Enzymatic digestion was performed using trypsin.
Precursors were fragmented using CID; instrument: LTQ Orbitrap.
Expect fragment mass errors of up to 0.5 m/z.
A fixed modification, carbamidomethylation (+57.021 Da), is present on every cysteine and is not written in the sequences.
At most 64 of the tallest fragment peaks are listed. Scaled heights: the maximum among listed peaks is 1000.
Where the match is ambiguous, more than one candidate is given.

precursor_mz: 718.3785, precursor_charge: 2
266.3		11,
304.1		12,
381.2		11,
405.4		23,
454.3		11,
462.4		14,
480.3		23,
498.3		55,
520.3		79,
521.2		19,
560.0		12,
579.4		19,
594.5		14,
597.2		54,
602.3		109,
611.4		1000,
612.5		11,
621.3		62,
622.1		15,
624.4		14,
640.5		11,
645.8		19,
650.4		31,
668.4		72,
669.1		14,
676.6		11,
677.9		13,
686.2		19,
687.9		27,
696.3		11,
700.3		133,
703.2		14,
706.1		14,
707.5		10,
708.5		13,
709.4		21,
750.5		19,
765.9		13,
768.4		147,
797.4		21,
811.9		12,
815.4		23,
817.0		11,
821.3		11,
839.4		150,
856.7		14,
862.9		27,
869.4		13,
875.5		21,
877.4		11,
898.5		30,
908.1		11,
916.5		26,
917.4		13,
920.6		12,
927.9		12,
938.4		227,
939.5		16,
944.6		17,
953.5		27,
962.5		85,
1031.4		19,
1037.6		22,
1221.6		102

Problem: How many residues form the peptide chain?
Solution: It has 13 residues.

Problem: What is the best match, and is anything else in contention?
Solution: ITPSVVAFTDTER, very high

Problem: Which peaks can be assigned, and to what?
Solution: 611.4: y11²⁺; 938.4: y8; 839.4: y7; 768.4: y6; 602.3: y11-H2O²⁺; 1221.6: y11; 520.3: y4; 668.4: b7; 621.3: y5; 498.3: b5; 597.2: b6; 650.4: b7-H2O; 898.5: b9-H2O; 916.5: b9; 480.3: b5-H2O; 815.4: b8; 405.4: y3; 1037.6: y9; 797.4: b8-H2O; 709.4: prec-H2O²⁺; 521.2: y4 M+1; 939.5: y8 M+1; 622.1: y5 M+1; 917.4: b9 M+1